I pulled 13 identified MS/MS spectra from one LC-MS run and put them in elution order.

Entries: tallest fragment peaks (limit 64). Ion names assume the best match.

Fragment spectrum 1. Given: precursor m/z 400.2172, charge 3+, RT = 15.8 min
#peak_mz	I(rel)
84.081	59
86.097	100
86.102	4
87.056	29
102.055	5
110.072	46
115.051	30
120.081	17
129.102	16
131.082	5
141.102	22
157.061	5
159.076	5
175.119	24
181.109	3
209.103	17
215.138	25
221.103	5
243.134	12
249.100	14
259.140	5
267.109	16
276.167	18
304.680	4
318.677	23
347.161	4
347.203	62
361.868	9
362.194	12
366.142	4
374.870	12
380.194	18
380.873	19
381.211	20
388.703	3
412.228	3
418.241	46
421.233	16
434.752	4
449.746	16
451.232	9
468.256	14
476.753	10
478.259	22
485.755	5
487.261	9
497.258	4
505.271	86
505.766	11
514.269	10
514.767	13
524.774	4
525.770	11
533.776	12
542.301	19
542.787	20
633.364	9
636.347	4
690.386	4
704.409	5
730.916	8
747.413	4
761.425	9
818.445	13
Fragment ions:
175.119: y1
276.167: y2
347.203: y3
418.241: y4
505.271: y5
747.413: y6
818.445: y7
478.259: y8(2+)
542.787: y9(2+)
243.134: b2
380.194: b3
451.232: b4
259.140: y2-17
487.261: y5-18
533.776: y9-18(2+)
215.138: a2
131.082: internal SA-28
159.076: internal SA
181.109: internal HA-28
209.103: internal HA
249.100: internal EH-18
267.109: internal EH
86.097: imm(L/I)
102.055: imm(E)
110.072: imm(H)
ID: LEHAK[GG]SAATR isolated at M+1, probability 99%
Observed mass: 1197.630 Da (M+1 peak); Order not shown by the fragments: none

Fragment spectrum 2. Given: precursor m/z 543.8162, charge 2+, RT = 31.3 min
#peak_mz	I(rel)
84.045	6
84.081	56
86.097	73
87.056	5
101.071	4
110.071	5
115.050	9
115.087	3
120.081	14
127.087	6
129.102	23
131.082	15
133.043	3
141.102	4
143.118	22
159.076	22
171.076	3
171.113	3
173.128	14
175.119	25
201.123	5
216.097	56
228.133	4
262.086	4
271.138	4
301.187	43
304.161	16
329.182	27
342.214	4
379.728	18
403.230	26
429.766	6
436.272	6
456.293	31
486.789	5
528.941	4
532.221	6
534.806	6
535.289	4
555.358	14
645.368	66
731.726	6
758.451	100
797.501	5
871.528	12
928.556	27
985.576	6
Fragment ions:
175.119: y1
304.161: y2
403.230: y3
645.368: y4
758.451: y5
379.728: y5(2+)
871.528: y6
436.272: y6(2+)
928.556: y7
985.576: y8
159.076: b2
216.097: b3
329.182: b4
131.082: a2
301.187: a4
534.806: prec-18(2+)
87.056: internal GG-28
115.050: internal GG
143.118: internal GI-28
171.113: internal GI
228.133: internal GGI
342.214: internal K[GG]V
84.045: imm(E-18)
86.097: imm(L/I)
ID: TGGIIK[GG]VER, probability 99%
Observed mass: 1085.618 Da; Order not shown by the fragments: none

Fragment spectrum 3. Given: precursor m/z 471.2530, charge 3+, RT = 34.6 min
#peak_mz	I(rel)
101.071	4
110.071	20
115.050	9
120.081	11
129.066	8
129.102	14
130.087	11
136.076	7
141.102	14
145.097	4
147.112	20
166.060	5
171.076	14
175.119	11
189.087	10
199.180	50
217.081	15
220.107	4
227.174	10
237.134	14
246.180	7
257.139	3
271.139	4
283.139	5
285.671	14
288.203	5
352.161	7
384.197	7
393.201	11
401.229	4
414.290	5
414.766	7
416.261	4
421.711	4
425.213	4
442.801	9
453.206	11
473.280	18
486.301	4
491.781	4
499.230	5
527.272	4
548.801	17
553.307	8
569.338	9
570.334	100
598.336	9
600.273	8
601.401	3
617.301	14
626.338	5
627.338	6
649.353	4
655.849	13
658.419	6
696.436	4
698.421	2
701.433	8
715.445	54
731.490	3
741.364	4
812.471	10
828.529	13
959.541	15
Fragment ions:
175.119: y1
288.203: y2
416.261: y3
473.280: y4
570.334: y5
285.671: y5(2+)
812.471: y6
959.541: y7
548.801: y8(2+)
598.336: y9(2+)
655.849: y10(2+)
217.081: b2
453.206: b4
600.273: b5
421.711: b6(2+)
553.307: y5-17
189.087: a2
425.213: a4
237.134: internal VH
283.139: internal PGQ
352.161: internal DVH
499.230: internal DVHF
527.272: internal HFK[GG]
626.338: internal VHFK[GG]
101.071: imm(Q)
110.071: imm(H)
120.081: imm(F)
ID: TDVHFK[GG]PGQIR, probability 99%
Observed mass: 1410.737 Da; Order not shown by the fragments: none

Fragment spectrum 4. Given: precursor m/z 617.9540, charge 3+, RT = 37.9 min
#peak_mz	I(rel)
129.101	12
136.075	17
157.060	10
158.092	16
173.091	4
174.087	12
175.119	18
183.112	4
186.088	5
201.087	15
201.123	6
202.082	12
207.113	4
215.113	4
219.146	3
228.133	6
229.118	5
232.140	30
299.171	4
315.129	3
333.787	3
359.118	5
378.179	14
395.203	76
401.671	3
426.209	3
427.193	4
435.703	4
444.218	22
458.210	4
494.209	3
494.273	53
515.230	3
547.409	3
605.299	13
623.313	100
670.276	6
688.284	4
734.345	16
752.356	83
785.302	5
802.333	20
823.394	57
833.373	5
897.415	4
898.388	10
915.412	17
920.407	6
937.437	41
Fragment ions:
175.119: y1
232.140: y2
395.203: y3
494.273: y4
623.313: y5
752.356: y6
823.394: y7
937.437: y8
202.082: b2
444.218: b3
802.333: b6
401.671: b6(2+)
915.412: b7
458.210: b7(2+)
515.230: b8(2+)
158.092: y1-17
215.113: y2-17
378.179: y3-17
605.299: y5-18
734.345: y6-18
920.407: y8-17
426.209: b3-18
427.193: b3-17
670.276: b5-17
785.302: b6-17
897.415: b7-18
898.388: b7-17
174.087: a2
173.091: internal AE-28
186.088: internal NA
201.087: internal AE
201.123: internal DL-28
228.133: internal LN
229.118: internal DL
299.171: internal LNA
315.129: internal NAE
359.118: internal NED
136.075: imm(Y)
ID: NSK[GG]NEDLNAEEVYGR, probability 99%
Observed mass: 1850.840 Da; Order not shown by the fragments: N1-S2, N4-D6

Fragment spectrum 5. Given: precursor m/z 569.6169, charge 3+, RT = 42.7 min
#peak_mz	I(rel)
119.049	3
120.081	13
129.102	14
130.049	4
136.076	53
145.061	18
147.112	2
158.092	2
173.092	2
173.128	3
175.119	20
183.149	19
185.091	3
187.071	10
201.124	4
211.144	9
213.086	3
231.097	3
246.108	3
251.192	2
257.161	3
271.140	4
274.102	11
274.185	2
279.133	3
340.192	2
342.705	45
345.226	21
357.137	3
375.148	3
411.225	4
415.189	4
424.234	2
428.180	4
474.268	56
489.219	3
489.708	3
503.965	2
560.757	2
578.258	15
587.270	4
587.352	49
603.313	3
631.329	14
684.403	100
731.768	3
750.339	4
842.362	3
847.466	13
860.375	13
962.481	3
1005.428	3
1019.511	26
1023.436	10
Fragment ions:
175.119: y1
274.185: y2
345.226: y3
474.268: y4
587.352: y5
684.403: y6
342.705: y6(2+)
847.466: y7
424.234: y7(2+)
962.481: y8
1019.511: y9
631.329: y10(2+)
145.061: b2
274.102: b3
375.148: b4
860.375: b8
1023.436: b9
560.757: b10(2+)
158.092: y1-17
257.161: y2-17
357.137: b4-18
428.180: b5-18
842.362: b8-18
1005.428: b9-18
246.108: a3
173.092: internal TA
183.149: internal PL-28
187.071: internal GE
211.144: internal PL
213.086: internal ET-18
231.097: internal ET
411.225: internal PLEA
578.258: internal K[GG]GDY
136.076: imm(Y)
ID: SGETAK[GG]GDYPLEAVR, probability 99%
Observed mass: 1705.829 Da; Order not shown by the fragments: S1-G2

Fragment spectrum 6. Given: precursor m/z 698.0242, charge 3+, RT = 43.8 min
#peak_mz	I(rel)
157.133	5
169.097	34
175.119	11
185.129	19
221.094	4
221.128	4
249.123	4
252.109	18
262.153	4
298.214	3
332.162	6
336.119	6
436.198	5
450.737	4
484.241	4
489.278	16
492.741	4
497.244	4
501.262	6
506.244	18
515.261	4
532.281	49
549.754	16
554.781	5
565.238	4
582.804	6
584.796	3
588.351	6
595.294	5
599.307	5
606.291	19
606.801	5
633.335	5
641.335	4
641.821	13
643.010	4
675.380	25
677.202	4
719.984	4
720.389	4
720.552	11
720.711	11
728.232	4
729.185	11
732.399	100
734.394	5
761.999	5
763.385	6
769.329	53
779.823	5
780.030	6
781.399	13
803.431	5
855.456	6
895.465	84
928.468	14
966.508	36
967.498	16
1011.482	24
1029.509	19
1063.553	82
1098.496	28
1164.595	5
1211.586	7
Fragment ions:
175.119: y1
489.278: y4
588.351: y5
675.380: y6
732.399: y7
895.465: y8
966.508: y9
1063.553: y10
532.281: y10(2+)
1164.595: y11
582.804: y11(2+)
252.109: b2
595.294: b4
781.399: b6
928.468: b7
1029.509: b8
515.261: b8(2+)
599.307: b10(2+)
763.385: b6-18
554.781: b9-18(2+)
169.097: internal PA
221.094: internal YG
221.128: internal FT-28
249.123: internal FT
332.162: internal PAY
ID: NHK[GG]TSVFTPAYGSVTNVR, probability 99%
Observed mass: 2091.051 Da; Order not shown by the fragments: N1-H2, K3-T4, S5-V6, T15-V17

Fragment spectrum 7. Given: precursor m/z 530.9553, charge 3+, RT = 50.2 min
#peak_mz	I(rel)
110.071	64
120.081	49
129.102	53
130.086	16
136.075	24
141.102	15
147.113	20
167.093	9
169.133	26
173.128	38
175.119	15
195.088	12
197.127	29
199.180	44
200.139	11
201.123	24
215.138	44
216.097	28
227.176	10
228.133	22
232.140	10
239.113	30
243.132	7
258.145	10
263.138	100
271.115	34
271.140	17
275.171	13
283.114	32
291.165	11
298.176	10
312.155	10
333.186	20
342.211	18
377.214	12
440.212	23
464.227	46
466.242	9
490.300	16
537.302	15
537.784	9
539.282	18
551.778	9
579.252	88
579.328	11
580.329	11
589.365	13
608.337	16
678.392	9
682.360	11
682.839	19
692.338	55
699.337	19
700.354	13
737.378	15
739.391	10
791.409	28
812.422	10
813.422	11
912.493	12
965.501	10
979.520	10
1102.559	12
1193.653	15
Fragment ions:
175.119: y1
232.140: y2
333.186: y3
464.227: y4
579.252: y5
692.338: y6
791.409: y7
243.132: b2
312.155: b3-18
440.212: b4-18
539.282: b5-18
215.138: a2
ID: ELSQVK[GG]VIDMTGR isolated at M+1, probability 90%
Observed mass: 1589.844 Da (M+1 peak); Order not shown by the fragments: E1-L2, S3-K6

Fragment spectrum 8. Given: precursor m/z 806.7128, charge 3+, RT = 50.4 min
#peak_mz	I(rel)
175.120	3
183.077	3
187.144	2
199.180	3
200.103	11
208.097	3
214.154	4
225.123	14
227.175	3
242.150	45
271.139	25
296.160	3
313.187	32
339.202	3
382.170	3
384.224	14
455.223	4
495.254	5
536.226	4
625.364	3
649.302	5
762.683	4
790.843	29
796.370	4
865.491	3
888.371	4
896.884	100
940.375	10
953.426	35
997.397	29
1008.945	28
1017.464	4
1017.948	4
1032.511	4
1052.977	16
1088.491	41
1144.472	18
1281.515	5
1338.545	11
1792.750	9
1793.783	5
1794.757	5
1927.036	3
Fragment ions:
175.120: y1
536.226: y4
940.375: y7
997.397: y8
1144.472: y9
1281.515: y10
1338.545: y11
790.843: y12(2+)
1792.750: y14
896.884: y14(2+)
953.426: y15(2+)
1017.464: y16(2+)
1052.977: y17(2+)
1088.491: y18(2+)
242.150: b2
313.187: b3
384.224: b4
625.364: b6
888.371: y14-17(2+)
1008.945: y16-17(2+)
225.123: b2-17
296.160: b3-17
495.254: b5-17
214.154: a2
200.103: internal QA
271.139: internal QAA
339.202: internal QLP
455.223: internal PDK[GG]
649.302: internal PDK[GG]GH
796.370: internal PDK[GG]GHF
ID: LQAAQLPDK[GG]GHFGPC[Carbamidomethyl]FSC[Carbamidomethyl]NR isolated at M+1, probability 99%
Observed mass: 2417.117 Da (M+1 peak); Order not shown by the fragments: L1-Q2, P7-D8, P14-F16, S17-N19

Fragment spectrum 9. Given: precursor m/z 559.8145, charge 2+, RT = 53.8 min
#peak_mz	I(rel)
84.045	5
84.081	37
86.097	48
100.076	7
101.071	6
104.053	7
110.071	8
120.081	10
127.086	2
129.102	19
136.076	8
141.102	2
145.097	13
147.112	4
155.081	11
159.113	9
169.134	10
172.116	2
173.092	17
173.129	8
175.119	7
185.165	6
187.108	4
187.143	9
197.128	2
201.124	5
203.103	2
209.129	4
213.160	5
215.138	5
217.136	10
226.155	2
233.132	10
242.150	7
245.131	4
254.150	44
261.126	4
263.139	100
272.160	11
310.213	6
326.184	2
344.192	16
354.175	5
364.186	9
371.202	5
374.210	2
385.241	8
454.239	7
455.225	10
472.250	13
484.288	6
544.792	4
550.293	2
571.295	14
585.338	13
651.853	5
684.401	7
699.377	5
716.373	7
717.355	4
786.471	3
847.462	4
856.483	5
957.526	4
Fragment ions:
263.139: y2
364.186: y3
847.462: y6
173.092: b2
272.160: b3
385.241: b4
856.483: b7
716.373: y5-18
717.355: y5-17
155.081: b2-18
254.150: b3-18
145.097: a2
173.129: internal TV-28
185.165: internal VL-28
201.124: internal TV
213.160: internal VL
242.150: internal LQ
326.184: internal K[GG]T-18
344.192: internal K[GG]T
371.202: internal QK[GG]
454.239: internal QK[GG]T-18
472.250: internal QK[GG]T
484.288: internal LQK[GG]
84.045: imm(Q-17)
86.097: imm(L/I)
101.071: imm(Q)
120.081: imm(F)
ID: ATVLQK[GG]TPF, probability 99%
Observed mass: 1117.614 Da; Order not shown by the fragments: A1-T2, Q5-K6, P8-F9

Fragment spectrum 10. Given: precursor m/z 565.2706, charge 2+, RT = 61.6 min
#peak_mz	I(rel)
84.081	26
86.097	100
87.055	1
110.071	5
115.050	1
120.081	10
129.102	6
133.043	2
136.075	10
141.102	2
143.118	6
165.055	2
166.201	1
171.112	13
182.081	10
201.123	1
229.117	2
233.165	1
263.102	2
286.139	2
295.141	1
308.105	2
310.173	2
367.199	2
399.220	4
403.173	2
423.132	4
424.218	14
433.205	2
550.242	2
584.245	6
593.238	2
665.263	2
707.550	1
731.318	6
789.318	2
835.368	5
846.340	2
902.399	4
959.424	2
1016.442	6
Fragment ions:
182.081: y1
424.218: y2
584.245: y3
731.318: y4
846.340: y5
959.424: y6
1016.442: y7
171.112: b2
399.220: b4
143.118: a2
201.123: internal LD-28
229.117: internal LD
263.102: internal DF
286.139: internal GLD
308.105: internal FC[Carbamidomethyl]
403.173: internal C[Carbamidomethyl]K[GG]
423.132: internal DFC[Carbamidomethyl]
433.205: internal GLDF
550.242: internal FC[Carbamidomethyl]K[GG]
665.263: internal DFC[Carbamidomethyl]K[GG]
86.097: imm(L/I)
120.081: imm(F)
133.043: imm(C(cam))
136.075: imm(Y)
ID: IGLDFC[Carbamidomethyl]K[GG]Y, probability 99%
Observed mass: 1128.527 Da; Order not shown by the fragments: none

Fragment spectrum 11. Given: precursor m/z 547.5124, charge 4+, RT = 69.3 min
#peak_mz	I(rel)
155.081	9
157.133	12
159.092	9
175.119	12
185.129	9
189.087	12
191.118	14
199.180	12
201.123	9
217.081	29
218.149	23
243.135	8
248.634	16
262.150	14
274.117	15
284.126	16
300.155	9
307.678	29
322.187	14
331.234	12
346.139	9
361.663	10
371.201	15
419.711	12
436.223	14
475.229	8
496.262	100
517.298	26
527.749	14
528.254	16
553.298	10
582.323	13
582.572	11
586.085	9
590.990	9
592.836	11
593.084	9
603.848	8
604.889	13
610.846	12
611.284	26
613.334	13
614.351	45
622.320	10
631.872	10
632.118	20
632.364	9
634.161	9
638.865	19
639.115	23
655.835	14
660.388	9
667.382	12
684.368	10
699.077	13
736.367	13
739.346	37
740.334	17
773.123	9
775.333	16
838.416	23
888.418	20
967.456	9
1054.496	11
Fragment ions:
175.119: y1
262.150: y2
496.262: y4
248.634: y4(2+)
611.284: y5
739.346: y6
838.416: y7
419.711: y7(2+)
967.456: y8
1054.496: y9
527.749: y9(2+)
361.663: y6-17(2+)
475.229: y8-18(2+)
274.117: a2
371.201: internal K[GG]GA
159.092: imm(W)
528.254: y9(2+)+i
ID: DWK[GG]GALEAFSEVQDPHSR isolated at M+1, probability 90%
Observed mass: 2186.020 Da (M+1 peak); Order not shown by the fragments: D1-F9, P15-H16

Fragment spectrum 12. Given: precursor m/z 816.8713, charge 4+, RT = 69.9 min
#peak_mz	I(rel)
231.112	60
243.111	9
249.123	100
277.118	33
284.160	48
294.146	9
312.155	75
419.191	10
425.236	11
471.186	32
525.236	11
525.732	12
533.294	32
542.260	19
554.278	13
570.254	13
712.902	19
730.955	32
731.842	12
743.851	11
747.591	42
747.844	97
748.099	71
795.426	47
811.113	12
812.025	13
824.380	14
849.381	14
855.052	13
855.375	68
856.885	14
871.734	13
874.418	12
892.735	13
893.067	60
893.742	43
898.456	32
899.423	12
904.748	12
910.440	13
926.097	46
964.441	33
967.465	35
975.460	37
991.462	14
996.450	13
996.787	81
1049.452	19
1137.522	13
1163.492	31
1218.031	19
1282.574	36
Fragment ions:
294.146: y2
419.191: y6(2+)
1049.452: y8
525.236: y8(2+)
1163.492: y9
824.380: y12(2+)
1137.522: y18(2+)
812.025: y19(3+)
892.735: y21(3+)
996.450: y24(3+)
747.591: y24(4+)
277.118: b2
904.748: b22(3+)
471.186: b4-18
570.254: b5-18
249.123: a2
312.155: internal PDV
425.236: internal PDVL
554.278: internal PDVLE
747.844: y24(4+)+i
748.099: y24(4+)+2i
893.067: y21(3+)+i
996.787: y24(3+)+i
ID: EFPDVLEC[Carbamidomethyl]TMSHAVEK[GG]INPDEREEM[Oxidation]K isolated at M+1, probability 90%
Observed mass: 3263.456 Da (M+1 peak); Order not shown by the fragments: E1-F2, P3-V5, L6-E7, T9-V14, E15-I17, P19-D20, E21-R22, M25-K26

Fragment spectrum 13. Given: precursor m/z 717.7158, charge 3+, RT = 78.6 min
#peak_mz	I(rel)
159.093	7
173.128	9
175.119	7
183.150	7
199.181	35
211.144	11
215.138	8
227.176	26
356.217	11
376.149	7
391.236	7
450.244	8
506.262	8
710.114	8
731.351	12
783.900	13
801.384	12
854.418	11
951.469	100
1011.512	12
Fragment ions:
175.119: y1
450.244: y3
854.418: y7
951.469: y8
783.900: y12(2+)
227.176: b2
356.217: b3
199.181: a2
376.149: internal DPY
ID: LLEIDPYLK[GG]PFAADFQR isolated at M+1, probability 90%
Observed mass: 2150.126 Da (M+1 peak); Order not shown by the fragments: I4-D5, P6-K9, F11-D14, F15-Q16

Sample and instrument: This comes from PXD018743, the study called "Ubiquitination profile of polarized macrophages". The biological source of the sample is Mus musculus. Recorded for this sample: material: macrophages; treatment: interleukin-4; extract: K-ε-GG ubiquitin remnant peptide enrichment. Peptides were produced with trypsin as the protease. The instrument in this experiment was Q Exactive; ions were fragmented by HCD.